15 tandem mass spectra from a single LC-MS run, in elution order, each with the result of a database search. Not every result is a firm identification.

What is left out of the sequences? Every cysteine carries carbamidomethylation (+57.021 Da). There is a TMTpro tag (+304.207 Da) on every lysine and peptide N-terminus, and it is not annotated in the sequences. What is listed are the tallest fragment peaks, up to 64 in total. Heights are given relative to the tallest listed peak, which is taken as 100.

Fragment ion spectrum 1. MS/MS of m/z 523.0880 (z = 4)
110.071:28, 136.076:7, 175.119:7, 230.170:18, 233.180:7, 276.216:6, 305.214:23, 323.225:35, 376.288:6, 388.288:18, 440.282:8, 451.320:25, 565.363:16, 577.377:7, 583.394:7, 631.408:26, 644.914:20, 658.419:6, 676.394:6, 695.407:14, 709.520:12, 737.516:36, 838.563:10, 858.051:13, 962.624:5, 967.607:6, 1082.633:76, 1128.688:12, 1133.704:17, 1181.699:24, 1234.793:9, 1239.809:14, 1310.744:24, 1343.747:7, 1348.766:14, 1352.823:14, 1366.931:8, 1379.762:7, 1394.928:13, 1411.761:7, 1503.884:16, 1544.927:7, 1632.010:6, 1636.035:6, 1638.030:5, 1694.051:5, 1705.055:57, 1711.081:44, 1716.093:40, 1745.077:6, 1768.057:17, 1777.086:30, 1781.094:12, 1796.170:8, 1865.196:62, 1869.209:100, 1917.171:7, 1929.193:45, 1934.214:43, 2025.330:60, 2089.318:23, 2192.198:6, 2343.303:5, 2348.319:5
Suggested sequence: KPQKPM(ox)K (possible)
Measured neutral mass: 2088.323 Da
Fragment annotation:
- intact tag, 305.21
- y1, 451.32
- y3-CH4SO, 631.41
- y3, 695.41
- a1, 709.52
- b1, 737.52
- b3, 962.62
- y6, 1352.82
- a4, 1366.93
- b4, 1394.93
- precursor, 2089.32

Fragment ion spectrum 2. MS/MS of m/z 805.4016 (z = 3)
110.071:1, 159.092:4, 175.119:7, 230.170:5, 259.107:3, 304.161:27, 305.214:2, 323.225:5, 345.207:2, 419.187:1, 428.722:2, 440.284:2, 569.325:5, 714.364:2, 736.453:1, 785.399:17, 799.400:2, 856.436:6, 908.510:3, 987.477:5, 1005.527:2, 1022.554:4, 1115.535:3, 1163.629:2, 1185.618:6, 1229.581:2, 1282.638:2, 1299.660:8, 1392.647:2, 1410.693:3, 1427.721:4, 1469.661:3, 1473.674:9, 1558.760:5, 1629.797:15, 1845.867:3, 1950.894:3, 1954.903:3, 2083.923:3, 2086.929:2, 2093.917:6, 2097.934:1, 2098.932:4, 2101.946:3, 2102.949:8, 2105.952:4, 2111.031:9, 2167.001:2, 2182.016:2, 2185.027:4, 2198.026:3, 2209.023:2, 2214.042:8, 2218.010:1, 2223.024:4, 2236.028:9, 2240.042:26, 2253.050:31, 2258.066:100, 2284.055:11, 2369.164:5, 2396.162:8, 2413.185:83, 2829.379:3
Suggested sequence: TYTDAMQNYNGKDER (confident)
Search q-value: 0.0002 | Measured neutral mass: 2413.183 Da
Fragment annotation:
- y1, 175.12
- y2, 304.16
- intact tag, 305.21
- y3, 419.19
- b2, 569.33
- y9^2, 714.36
- b4, 785.40
- precursor-H2O^3, 799.40
- b5, 856.44
- y5, 908.51
- b6, 987.48
- y6-NH3, 1005.53
- y6, 1022.55
- b7, 1115.54
- y7, 1185.62
- b8, 1229.58
- y8-NH3, 1282.64
- y8, 1299.66
- b9, 1392.65
- y9-NH3, 1410.69
- y9, 1427.72
- y10, 1558.76
- y11, 1629.80
- y13, 1845.87
- b13, 2111.03

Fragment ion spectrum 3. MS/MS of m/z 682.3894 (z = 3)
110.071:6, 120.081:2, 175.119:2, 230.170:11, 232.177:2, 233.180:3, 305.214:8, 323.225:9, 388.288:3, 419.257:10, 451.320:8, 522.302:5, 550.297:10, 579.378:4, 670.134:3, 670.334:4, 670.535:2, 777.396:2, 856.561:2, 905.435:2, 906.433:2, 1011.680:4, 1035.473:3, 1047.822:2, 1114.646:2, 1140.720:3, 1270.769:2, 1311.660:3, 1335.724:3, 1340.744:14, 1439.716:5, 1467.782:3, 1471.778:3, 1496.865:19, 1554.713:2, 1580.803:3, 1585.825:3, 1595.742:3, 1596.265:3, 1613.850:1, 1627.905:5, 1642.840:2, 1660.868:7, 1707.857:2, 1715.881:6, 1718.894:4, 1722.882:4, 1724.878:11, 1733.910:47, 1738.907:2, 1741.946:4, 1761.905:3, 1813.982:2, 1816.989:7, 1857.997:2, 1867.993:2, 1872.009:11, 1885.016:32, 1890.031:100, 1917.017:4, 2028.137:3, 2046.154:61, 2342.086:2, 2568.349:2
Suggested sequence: NMPEEEKQK (probable)
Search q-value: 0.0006 | Measured neutral mass: 2044.146 Da
Fragment annotation:
- intact tag, 305.21
- b1, 419.26
- y1, 451.32
- a2, 522.30
- b2, 550.30
- y2, 579.38
- b5, 905.44
- y3, 1011.68
- y4, 1140.72

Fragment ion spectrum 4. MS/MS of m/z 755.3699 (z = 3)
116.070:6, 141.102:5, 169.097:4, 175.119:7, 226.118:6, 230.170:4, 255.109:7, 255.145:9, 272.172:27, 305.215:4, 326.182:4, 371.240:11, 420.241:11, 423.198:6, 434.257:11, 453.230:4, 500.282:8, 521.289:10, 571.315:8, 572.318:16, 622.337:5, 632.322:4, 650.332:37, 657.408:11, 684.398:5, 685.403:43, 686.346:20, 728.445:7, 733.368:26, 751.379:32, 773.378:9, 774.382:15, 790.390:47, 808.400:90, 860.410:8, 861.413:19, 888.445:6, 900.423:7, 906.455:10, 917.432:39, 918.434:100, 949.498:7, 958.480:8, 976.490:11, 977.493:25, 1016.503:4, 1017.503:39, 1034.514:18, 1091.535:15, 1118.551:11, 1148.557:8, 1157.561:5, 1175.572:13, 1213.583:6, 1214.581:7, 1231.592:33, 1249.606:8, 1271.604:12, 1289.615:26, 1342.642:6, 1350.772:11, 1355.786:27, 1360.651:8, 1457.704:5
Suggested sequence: DTETGPAGGGTVGSSGEEVPR (confident)
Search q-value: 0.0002 | Measured neutral mass: 2263.088 Da
Fragment annotation:
- internal-PA-CO, 141.10
- internal-PA, 169.10
- y1, 175.12
- internal-GPA, 226.12
- y2-NH3, 255.15
- y2, 272.17
- intact tag, 305.22
- y3, 371.24
- b1, 420.24
- y4, 500.28
- b2, 521.29
- a3, 622.34
- b3-H2O, 632.32
- b3, 650.33
- y6, 686.35
- b4-H2O, 733.37
- b4, 751.38
- y7, 773.38
- b5-H2O, 790.39
- b5, 808.40
- y8, 860.41
- y9, 917.43
- b7-H2O, 958.48
- b7, 976.49
- y10, 1016.50
- y13-H2O, 1213.58
- y13-H2O isotope, 1214.58
- y13, 1231.59

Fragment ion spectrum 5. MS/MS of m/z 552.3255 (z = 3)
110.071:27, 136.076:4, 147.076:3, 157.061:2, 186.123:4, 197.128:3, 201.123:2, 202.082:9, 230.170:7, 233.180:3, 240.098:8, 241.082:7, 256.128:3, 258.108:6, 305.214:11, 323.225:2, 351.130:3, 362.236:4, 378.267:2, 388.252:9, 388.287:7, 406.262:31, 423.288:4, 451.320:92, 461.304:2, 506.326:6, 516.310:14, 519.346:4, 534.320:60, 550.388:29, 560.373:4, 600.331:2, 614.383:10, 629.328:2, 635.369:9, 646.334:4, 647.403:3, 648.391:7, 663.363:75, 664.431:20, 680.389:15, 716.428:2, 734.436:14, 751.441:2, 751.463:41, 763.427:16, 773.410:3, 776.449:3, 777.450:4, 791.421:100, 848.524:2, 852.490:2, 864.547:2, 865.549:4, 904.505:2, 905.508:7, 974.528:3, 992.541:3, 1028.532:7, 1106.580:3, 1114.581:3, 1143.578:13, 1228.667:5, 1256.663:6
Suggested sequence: TQEQISNVK (confident)
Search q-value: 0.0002 | Measured neutral mass: 1653.955 Da
Fragment annotation:
- internal-IS, 201.12
- internal-SN, 202.08
- internal-QE-H2O, 240.10
- internal-QE, 258.11
- intact tag, 305.21
- a1, 378.27
- b1, 406.26
- y1, 451.32
- a2, 506.33
- b2-H2O, 516.31
- b2, 534.32
- y2, 550.39
- a3, 635.37
- b3-NH3, 646.33
- y3-NH3, 647.40
- b3, 663.36
- y3, 664.43
- y4-NH3, 734.44
- y4, 751.46
- a4, 763.43
- b4-H2O, 773.41
- b4, 791.42
- y5, 864.55
- b5, 904.51
Likely co-fragmented peptide: TLEQHDNIVTHYK (4+), giving b2 519.35, y2 614.38, b3 648.39, y3 751.44, b4 776.45, y4 852.49, b6 1028.53

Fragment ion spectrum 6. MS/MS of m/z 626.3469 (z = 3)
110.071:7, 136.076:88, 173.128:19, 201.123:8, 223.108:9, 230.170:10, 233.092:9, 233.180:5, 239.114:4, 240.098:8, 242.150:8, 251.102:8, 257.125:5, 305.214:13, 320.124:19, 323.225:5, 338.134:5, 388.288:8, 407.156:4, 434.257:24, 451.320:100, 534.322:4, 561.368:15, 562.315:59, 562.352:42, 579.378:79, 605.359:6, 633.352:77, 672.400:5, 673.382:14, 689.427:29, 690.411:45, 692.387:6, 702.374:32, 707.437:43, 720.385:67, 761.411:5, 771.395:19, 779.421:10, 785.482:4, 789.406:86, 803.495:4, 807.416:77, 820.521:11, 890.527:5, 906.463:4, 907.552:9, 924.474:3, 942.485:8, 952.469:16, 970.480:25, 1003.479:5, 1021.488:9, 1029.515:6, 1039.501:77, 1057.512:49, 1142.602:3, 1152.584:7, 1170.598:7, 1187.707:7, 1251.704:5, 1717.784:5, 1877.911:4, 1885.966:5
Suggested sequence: EQASSYSLQQK (confident)
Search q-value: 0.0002 | Measured neutral mass: 1876.019 Da
Fragment annotation:
- immonium Y, 136.08
- internal-SL-CO, 173.13
- internal-SL, 201.12
- internal-SY-CO, 223.11
- internal-SY-H2O, 233.09
- internal-LQ, 242.15
- internal-SY, 251.10
- internal-QQ, 257.13
- intact tag, 305.21
- internal-SSY-H2O, 320.12
- internal-SSY, 338.13
- b1, 434.26
- y1, 451.32
- a2, 534.32
- y2-H2O, 561.37
- b2, 562.32
- y2-NH3, 562.35
- y2, 579.38
- a3, 605.36
- b3, 633.35
- y3-H2O, 689.43
- y3-NH3, 690.41
- a4, 692.39
- b4-H2O, 702.37
- y3, 707.44
- b4, 720.39
- a5, 779.42
- b5-H2O, 789.41
- y4-NH3, 803.50
- b5, 807.42
- y4, 820.52
- y5-NH3, 890.53
- y5, 907.55
- a6, 942.49
- b6-H2O, 952.47
- b6, 970.48
- a7, 1029.52
- b7-H2O, 1039.50
- b7, 1057.51
- a8, 1142.60
- b8-H2O, 1152.58
- b8, 1170.60

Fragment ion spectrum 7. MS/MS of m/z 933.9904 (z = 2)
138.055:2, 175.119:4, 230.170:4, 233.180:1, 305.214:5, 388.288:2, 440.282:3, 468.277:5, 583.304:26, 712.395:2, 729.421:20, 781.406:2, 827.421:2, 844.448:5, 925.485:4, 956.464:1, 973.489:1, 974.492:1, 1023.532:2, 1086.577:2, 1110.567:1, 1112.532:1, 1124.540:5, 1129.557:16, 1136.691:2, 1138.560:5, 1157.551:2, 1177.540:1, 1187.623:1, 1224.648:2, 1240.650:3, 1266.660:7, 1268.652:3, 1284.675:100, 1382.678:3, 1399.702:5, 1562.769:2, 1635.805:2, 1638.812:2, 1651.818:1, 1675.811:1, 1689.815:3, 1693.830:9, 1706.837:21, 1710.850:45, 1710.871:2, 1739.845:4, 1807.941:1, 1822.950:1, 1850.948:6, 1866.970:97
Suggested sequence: no peptide assigned
Measured neutral mass: 1865.966 Da

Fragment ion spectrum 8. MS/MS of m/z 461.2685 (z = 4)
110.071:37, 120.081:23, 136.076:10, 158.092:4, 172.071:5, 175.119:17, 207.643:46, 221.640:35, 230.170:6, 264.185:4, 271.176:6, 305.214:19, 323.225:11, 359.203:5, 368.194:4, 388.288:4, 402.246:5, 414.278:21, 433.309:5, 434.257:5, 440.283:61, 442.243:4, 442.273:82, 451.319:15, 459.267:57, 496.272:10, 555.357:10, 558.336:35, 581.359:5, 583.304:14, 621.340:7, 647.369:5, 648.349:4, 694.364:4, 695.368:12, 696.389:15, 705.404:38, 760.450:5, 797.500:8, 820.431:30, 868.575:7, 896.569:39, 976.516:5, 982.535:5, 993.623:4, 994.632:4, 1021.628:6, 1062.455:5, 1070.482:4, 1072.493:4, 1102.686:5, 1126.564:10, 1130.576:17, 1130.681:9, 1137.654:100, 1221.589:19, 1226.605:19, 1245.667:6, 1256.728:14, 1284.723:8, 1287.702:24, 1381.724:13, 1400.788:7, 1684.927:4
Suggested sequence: no peptide assigned
Measured neutral mass: 1841.045 Da

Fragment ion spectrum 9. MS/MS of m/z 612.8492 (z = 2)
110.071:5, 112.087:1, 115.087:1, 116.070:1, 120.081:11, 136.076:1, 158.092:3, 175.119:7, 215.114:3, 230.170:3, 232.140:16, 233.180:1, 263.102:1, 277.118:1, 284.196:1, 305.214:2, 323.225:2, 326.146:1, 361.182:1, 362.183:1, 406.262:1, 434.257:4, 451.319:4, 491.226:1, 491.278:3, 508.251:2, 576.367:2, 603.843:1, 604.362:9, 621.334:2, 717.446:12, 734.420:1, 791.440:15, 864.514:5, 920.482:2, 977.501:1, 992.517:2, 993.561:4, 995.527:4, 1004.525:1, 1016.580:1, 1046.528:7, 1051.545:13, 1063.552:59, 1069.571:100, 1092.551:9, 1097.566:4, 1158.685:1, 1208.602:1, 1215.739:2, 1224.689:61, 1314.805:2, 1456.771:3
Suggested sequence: EGLLFEGR (confident)
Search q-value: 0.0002 | Measured neutral mass: 1223.684 Da
Fragment annotation:
- immonium R-NH3, 112.09
- immonium F, 120.08
- y1-NH3, 158.09
- y1, 175.12
- y2-NH3, 215.11
- y2, 232.14
- internal-GLL, 284.20
- intact tag, 305.21
- y3, 361.18
- a1, 406.26
- b1, 434.26
- y4-NH3, 491.23
- b2, 491.28
- y4, 508.25
- a3, 576.37
- precursor-H2O^2, 603.84
- b3, 604.36
- y5, 621.33
- b4, 717.45
- y6, 734.42
- y7, 791.44
- b5, 864.51
- b6, 993.56
- precursor, 1224.69

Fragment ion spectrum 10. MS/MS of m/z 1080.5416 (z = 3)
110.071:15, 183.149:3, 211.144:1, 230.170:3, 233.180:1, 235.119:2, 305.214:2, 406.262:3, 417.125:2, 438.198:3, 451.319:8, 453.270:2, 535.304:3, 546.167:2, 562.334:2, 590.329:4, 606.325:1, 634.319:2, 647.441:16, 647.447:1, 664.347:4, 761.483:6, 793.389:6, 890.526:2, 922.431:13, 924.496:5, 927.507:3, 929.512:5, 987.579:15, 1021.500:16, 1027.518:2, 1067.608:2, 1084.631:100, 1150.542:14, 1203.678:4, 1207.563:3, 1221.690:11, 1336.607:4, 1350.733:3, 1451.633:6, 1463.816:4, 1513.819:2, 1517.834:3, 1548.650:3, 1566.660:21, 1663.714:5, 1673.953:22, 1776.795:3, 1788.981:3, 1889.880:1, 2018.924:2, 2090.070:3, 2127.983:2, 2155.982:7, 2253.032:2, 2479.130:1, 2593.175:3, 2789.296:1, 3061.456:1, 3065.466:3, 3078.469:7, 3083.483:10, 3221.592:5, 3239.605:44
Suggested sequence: TEEEEVEGEDDPILEHPPENPVK (confident)
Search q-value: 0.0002 | Measured neutral mass: 3238.603 Da
Fragment annotation:
- immonium H, 110.07
- internal-PI-CO, 183.15
- internal-PI, 211.14
- internal-HP, 235.12
- intact tag, 305.21
- b1, 406.26
- internal-GEDD, 417.13
- internal-PPEN, 438.20
- y1, 451.32
- internal-PILE, 453.27
- b2, 535.30
- internal-PILEH, 590.33
- internal-PPENPV, 634.32
- y3, 647.44
- b3, 664.35
- y4, 761.48
- b4, 793.39
- y5, 890.53
- b5, 922.43
- y6, 987.58
- b6, 1021.50
- y7-NH3, 1067.61
- y7, 1084.63
- b7, 1150.54
- y8-H2O, 1203.68
- b8, 1207.56
- y8, 1221.69
- b9, 1336.61
- y9, 1350.73
- b10, 1451.63
- y10, 1463.82
- b11-H2O, 1548.65
- b11, 1566.66
- b12, 1663.71
- y12, 1673.95
- b13, 1776.80
- y13, 1788.98
- b14, 1889.88
- b15, 2018.92
- y16, 2090.07
- a16, 2127.98
- b16, 2155.98
- b17, 2253.03
- b19, 2479.13
- b20, 2593.18
- b22, 2789.30
- precursor, 3239.61

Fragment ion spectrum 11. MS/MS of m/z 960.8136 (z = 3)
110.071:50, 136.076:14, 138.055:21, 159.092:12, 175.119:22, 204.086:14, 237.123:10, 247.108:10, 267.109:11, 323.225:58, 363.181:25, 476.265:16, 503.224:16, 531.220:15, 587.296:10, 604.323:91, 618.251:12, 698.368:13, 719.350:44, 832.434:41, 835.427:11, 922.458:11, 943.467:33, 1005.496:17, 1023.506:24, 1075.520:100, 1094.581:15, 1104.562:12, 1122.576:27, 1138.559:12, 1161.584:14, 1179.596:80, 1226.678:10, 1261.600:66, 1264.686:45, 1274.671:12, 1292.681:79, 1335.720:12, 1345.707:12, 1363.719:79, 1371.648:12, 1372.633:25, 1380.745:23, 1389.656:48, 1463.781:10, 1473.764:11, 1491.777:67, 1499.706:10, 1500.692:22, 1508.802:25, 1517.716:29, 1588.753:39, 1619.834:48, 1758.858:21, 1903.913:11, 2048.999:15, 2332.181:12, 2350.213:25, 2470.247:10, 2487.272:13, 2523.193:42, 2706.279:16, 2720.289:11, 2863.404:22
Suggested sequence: YTEHSTVGLAQQWDQLDQLGMR (confident)
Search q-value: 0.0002 | Measured neutral mass: 2879.419 Da
Fragment annotation:
- immonium H, 110.07
- immonium Y, 136.08
- immonium W, 159.09
- y1, 175.12
- internal-EH, 267.11
- y3, 363.18
- y4, 476.27
- y5-NH3, 587.30
- y5, 604.32
- b3, 698.37
- y6, 719.35
- y7, 832.43
- b4, 835.43
- b5, 922.46
- y8-NH3, 943.47
- b6-H2O, 1005.50
- b6, 1023.51
- y9, 1075.52
- a7, 1094.58
- b7-H2O, 1104.56
- b7, 1122.58
- b8-H2O, 1161.58
- b8, 1179.60
- y10, 1261.60
- a9, 1264.69
- b9-H2O, 1274.67
- b9, 1292.68
- a10, 1335.72
- b10-H2O, 1345.71
- b10, 1363.72
- y11-H2O, 1371.65
- y11-NH3, 1372.63
- y11, 1389.66
- a11, 1463.78
- b11-H2O, 1473.76
- b11, 1491.78
- y12-H2O, 1499.71
- y12-NH3, 1500.69
- y12, 1517.72
- y13, 1588.75
- b12, 1619.83
- y15, 1758.86
- b14-NH3, 1903.91
- b15, 2049.00

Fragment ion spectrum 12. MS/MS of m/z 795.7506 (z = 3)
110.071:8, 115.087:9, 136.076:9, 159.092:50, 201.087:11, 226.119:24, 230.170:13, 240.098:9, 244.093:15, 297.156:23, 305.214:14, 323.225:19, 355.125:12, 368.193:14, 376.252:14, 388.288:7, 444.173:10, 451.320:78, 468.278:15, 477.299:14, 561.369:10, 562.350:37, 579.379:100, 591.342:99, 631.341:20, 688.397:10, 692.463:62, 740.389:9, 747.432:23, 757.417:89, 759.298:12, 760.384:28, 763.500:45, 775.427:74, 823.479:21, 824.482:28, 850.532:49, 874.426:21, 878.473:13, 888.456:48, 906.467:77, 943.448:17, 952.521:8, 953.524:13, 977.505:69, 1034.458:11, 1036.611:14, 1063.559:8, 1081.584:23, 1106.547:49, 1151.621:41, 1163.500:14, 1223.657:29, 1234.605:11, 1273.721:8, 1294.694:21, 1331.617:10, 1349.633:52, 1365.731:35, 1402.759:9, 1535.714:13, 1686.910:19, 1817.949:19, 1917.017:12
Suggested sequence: ATNPSMAEQDWSAIQK (confident)
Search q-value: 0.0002 | Measured neutral mass: 2384.230 Da
Fragment annotation:
- immonium W, 159.09
- internal-AE, 201.09
- internal-QD, 244.09
- intact tag, 305.21
- b1, 376.25
- internal-AEQD, 444.17
- y1, 451.32
- b2, 477.30
- y2-H2O, 561.37
- y2-NH3, 562.35
- y2, 579.38
- b3, 591.34
- y8-H2O^2, 631.34
- b4, 688.40
- y3, 692.46
- y10^2, 740.39
- a5, 747.43
- b5-H2O, 757.42
- y4, 763.50
- b5, 775.43
- y5, 850.53
- a6, 878.47
- b6-H2O, 888.46
- b6, 906.47
- b7, 977.51
- y6, 1036.61
- b8, 1106.55
- b9, 1234.61
- b10-H2O, 1331.62
- b10, 1349.63
- b11, 1535.71

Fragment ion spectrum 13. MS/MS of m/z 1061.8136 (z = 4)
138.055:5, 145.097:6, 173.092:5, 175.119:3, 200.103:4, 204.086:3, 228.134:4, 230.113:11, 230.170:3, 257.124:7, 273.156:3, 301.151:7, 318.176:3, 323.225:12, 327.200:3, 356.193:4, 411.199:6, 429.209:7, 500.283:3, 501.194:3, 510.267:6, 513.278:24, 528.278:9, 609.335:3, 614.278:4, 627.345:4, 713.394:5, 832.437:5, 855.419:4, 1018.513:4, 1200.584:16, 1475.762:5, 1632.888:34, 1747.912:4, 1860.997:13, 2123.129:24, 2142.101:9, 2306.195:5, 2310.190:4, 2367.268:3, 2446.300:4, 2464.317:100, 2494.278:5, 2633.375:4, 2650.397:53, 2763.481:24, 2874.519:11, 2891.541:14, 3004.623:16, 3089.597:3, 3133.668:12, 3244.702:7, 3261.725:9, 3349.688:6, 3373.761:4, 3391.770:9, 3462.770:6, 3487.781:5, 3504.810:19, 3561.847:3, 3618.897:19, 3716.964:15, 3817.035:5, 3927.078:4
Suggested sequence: TAGAQVVLNEQELQLWPSDLDKPSSSESLPPGSR (possible)
Measured neutral mass: 4243.225 Da
Fragment annotation:
- y1, 175.12
- y4-NH3^2, 200.10
- internal-GAQ, 257.12
- internal-QVV, 327.20
- internal-GAQV, 356.19
- internal-NEQE, 501.19
- y5, 513.28
- y6-NH3, 609.34
- y7, 713.39
- y12, 1200.58
- y13, 1632.89
- y14, 1747.91
- y15, 1861.00
- y18-H2O, 2142.10
- b28, 3618.90

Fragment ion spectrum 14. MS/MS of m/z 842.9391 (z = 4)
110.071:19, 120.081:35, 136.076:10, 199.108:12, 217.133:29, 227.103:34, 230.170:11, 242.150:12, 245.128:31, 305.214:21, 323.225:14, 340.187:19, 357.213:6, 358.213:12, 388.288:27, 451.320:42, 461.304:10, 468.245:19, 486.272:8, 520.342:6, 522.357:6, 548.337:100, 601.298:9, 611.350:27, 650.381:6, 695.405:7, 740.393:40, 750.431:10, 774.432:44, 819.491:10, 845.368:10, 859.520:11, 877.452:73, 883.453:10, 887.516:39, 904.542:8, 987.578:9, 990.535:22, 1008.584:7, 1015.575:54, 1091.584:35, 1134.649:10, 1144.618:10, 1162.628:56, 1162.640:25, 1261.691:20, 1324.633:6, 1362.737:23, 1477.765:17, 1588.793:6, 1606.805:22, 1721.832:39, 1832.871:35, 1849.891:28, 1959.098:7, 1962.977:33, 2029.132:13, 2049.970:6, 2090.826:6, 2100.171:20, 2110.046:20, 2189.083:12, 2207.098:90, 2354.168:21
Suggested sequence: none found
Measured neutral mass: 3367.727 Da

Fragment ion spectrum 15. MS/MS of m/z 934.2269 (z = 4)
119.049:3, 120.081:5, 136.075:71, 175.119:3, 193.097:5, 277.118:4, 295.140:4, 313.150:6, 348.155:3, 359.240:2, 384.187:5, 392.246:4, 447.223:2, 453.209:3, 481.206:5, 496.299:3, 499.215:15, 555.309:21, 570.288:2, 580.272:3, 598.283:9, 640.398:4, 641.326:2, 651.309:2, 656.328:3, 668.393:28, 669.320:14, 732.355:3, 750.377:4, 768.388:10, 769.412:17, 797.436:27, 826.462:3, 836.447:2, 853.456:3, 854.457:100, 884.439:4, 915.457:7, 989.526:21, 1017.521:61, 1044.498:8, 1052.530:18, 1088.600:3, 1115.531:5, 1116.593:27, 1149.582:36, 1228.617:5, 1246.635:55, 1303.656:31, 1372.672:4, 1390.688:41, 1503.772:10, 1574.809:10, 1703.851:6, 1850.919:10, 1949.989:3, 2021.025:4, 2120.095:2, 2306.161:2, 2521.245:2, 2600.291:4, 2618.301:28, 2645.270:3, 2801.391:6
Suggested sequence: SYIEGYVPSQADVAVFEAISGPPPADLCHALR (confident)
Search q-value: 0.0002 | Measured neutral mass: 3732.878 Da
Fragment annotation:
- immonium F, 120.08
- immonium Y, 136.08
- y1, 175.12
- internal-FE, 277.12
- internal-PSQ-H2O, 295.14
- internal-PSQ, 313.15
- internal-FEA, 348.16
- y3, 359.24
- internal-PSQA, 384.19
- b1, 392.25
- internal-YVPS, 447.22
- y4, 496.30
- internal-PSQAD, 499.22
- b2, 555.31
- internal-PSQADV, 598.28
- a3, 640.40
- y5, 656.33
- b3, 668.39
- y6, 769.41
- b4, 797.44
- a5, 826.46
- b5-H2O, 836.45
- b5, 854.46
- y7, 884.44
- a6, 989.53
- b6, 1017.52
- y9, 1052.53
- a7, 1088.60
- b7, 1116.59
- y10, 1149.58
- y11-H2O, 1228.62
- y11, 1246.64
- y12, 1303.66
- y13-H2O, 1372.67
- y13, 1390.69
- y14, 1503.77
- y15, 1574.81
- y16, 1703.85
- y17, 1850.92
- y18, 1949.99
- y19, 2021.03
- y20, 2120.10
- y22, 2306.16
- y24, 2521.25
- y25-H2O, 2600.29
- y25, 2618.30

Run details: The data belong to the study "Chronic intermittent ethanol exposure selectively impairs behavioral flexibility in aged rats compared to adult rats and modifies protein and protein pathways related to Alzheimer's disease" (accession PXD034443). The origin of the sample is Rattus norvegicus. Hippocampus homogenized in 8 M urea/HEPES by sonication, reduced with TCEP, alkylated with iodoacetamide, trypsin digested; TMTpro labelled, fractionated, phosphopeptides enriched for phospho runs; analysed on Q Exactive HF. Experimental condition: material: hippocampus; time: young adult (8 weeks old at start); tmt mix: ethanol gavage and water gavage rats; fraction: 24. Digestion: trypsin. Data were collected on Q Exactive HF.